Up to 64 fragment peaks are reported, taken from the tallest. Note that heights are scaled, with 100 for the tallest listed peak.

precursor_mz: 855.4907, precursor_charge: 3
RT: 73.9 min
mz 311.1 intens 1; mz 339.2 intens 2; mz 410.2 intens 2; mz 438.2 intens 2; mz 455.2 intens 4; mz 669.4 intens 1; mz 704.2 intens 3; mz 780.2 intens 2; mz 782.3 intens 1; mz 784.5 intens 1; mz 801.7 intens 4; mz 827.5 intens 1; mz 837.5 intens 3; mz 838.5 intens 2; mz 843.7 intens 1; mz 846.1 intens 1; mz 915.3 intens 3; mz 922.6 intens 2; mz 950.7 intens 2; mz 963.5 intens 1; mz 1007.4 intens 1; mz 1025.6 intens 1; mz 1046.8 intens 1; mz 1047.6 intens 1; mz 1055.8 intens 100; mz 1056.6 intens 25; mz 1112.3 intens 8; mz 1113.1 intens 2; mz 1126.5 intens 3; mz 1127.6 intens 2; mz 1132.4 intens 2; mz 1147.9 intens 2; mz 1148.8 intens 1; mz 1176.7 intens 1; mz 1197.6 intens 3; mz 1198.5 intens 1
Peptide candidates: {"VGNALPLANIPVGTVIHNIELQPGK": "very likely"}
Error: +0.6 ppm | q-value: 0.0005 | Order taken from the database: V1-A4, P6-L7, N9-I10, P11-K25
Matched peaks: b5-NH3 (438.2), b5 (455.2), y20^3 (704.2), y15^2 (801.7), y17^2 (915.3), y18^2 (950.7), y20^2 (1055.8), y21^2 (1112.3)

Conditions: The peptides result from digestion with trypsin. Instrument: LTQ Orbitrap Velos; fragmentation: CID. MS2 resolution: low (0.5 m/z tolerance).